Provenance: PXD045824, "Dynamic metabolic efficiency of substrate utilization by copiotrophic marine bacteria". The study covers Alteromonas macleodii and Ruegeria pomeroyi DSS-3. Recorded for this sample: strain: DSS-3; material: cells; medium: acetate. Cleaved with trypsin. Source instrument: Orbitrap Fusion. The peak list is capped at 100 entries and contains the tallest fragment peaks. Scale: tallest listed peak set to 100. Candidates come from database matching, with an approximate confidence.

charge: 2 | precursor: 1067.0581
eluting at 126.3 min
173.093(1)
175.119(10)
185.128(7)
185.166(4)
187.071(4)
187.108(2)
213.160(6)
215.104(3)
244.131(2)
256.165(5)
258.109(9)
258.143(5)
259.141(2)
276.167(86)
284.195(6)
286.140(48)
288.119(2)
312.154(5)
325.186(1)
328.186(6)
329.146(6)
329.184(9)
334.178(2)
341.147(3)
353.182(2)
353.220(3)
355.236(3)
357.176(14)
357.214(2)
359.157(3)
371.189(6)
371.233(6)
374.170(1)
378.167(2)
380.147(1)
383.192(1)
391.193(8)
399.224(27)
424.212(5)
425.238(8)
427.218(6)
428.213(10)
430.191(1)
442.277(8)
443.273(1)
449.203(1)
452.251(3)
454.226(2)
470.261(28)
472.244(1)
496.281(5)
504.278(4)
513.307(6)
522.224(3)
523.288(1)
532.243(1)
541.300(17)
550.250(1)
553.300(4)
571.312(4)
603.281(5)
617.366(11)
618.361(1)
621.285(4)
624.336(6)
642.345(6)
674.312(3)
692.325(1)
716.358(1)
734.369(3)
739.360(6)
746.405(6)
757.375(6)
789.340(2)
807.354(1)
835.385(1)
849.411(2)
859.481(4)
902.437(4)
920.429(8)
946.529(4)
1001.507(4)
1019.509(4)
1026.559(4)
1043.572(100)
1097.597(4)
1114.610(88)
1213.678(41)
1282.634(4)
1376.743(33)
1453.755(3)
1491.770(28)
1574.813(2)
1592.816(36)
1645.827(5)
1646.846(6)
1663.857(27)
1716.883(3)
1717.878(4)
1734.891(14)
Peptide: ADVLAATDYVAPSLEILDTR (confident)
Mods: none; Molecular formula: C94H153N23O33; Calculated mass: 2132.1001 Da; Mass error: +0.7 ppm; Backbone bonds with an ion: 18 of 19; From protein: 2-oxo-hepta-3-ene-1,7-dioic acid hydratase, putative (SPOA0024, Q5LLJ4); Residues: 124-143; Order not fixed by the main ion series: A1-D2
Annotated peaks: internal AT (173.093) | y1 (175.119) | internal LA (185.128) | internal VL-CO (185.166) | b2 (187.071) | internal DV-CO (187.108) | internal VL (213.160) | internal DV (215.104) | internal AAT (244.131) | internal LAA (256.165) | a3 (258.143) | y2-NH3 (259.141) | y2 (276.167) | internal VLA (284.195) | b3 (286.140) | internal ATD (288.119) | internal DVL (328.186) | internal YVA (334.178) | internal VLAA (355.236) | internal LAAT (357.214) | internal AATD (359.157) | y3-NH3 (374.170) | internal DYV (378.167) | internal TDY (380.147) | y3 (391.193) | b4 (399.224) | internal PSLE (427.218) | internal DYVA (449.203) | b5-H2O (452.251) | b5 (470.261) | y4 (504.278) | a6 (513.307) | b6-H2O (523.288) | b6 (541.300) | y5 (617.366) | b7-H2O (624.336) | b7 (642.345) | b8-H2O (739.360) | y6 (746.405) | b8 (757.375) | y7 (859.481) | b9 (920.429) | y8 (946.529) | b10 (1019.509) | y9 (1043.572) | y10 (1114.610) | y11 (1213.678) | y12 (1376.743) | y13 (1491.770) | y14-H2O (1574.813) | y14 (1592.816) | y15 (1663.857) | y16-H2O (1716.883) | y16-NH3 (1717.878) | y16 (1734.891)